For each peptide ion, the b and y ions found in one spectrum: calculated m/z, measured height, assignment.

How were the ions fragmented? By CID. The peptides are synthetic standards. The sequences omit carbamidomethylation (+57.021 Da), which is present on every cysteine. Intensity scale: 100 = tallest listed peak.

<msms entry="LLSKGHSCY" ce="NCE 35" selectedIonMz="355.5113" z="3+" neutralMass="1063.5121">
<mass>182.08 221.65 227.18 250.17 312.12 314.21 318.70 342.11 362.21 419.68 429.14 442.23 442.30 476.22 499.32 623.22 636.38 723.41 751.32</mass>
<ab>13 1 17 1 2 2 2 4 1 97 2 19 19 100 1 1 1 1 1</ab>
<assignment>"y1" "b4++" "b2" "b5++" "y5++" "b3" "b6++" "y2" "b7++" "y7++" "y3" "b8++" "b4" "y8++" "b5" "y5" "b6" "b7" "y6"</assignment>
</msms>

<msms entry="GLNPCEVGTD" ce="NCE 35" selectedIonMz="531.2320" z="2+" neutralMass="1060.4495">
<mass>171.11 235.09 285.16 292.11 382.21 391.18 520.22 542.24 671.28 680.26 770.35 777.31 827.37 891.35 928.42</mass>
<ab>19 3 66 1 3 20 18 12 100 3 8 78 1 30 1</ab>
<assignment>"b2" "y2" "b3" "y3" "b4" "y4" "y5" "b5" "b6" "y6" "b7" "y7" "b8" "y8" "b9"</assignment>
</msms>

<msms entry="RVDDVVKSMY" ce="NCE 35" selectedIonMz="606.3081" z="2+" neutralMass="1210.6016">
<mass>342.69 363.70 421.21 515.77 528.25 528.26 585.30 627.32 684.37 726.39 812.46 841.41 899.49 956.44 1030.54 1055.51</mass>
<ab>1 1 1 33 24 24 22 5 100 15 79 6 5 1 1 1</ab>
<assignment>"b6++" "y6++" "y7++" "b9++" "y4" "y9++" "b5" "y5" "b6" "y6" "b7" "y7" "b8" "y8" "b9" "y9"</assignment>
</msms>